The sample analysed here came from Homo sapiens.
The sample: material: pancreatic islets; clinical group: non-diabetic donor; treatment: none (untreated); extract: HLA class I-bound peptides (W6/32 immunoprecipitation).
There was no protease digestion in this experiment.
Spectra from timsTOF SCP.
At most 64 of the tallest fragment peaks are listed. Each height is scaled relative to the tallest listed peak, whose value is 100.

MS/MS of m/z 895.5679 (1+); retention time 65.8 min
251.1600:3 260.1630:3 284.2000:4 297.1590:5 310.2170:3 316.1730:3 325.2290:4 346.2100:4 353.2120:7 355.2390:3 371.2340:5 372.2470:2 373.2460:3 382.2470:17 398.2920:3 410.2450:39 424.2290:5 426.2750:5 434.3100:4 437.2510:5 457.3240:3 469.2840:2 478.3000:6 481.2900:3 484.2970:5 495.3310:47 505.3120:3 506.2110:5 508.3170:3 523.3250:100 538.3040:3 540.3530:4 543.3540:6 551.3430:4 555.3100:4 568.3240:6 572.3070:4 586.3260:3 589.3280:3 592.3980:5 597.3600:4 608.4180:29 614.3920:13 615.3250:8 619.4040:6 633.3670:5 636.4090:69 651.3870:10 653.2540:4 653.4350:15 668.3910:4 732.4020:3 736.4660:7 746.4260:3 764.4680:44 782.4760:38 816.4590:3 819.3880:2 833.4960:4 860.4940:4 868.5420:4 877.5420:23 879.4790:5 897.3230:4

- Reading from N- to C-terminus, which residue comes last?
  It is leucine or isoleucine (L/I).

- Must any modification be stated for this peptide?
  No modifications to list.

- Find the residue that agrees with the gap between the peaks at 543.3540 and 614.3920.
  The spacing of 71.0380 matches alanine (A), whose residue mass is 71.0371.

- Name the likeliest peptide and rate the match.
  LPAAGLLQL (probable, 95%)

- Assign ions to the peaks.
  [(260.1630, "y2+"), (373.2460, "y3+"), (543.3540, "y5+"), (614.3920, "y6+"), (782.4760, "y8+"), (353.2120, "b4+"), (410.2450, "b5+"), (523.3250, "b6+"), (636.4090, "b7+"), (764.4680, "b8+"), (355.2390, "y3-H2O+"), (597.3600, "y6-NH3+"), (668.3910, "y7-NH3+"), (505.3120, "b6-H2O+"), (325.2290, "a4+"), (382.2470, "a5+"), (495.3310, "a6+"), (608.4180, "a7+"), (736.4660, "a8+"), (877.5420, "p-H2O+"), (284.2000, "internal-GLL"), (297.1590, "internal-PAAG")]

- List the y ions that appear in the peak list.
  y2, y3, y5, y6 and y8.

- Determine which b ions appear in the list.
  b4, b5, b6, b7 and b8.

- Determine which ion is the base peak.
  Ion b6+ is the peak at m/z 523.3250: the first 6 residues (LPAAGL), charge 1+.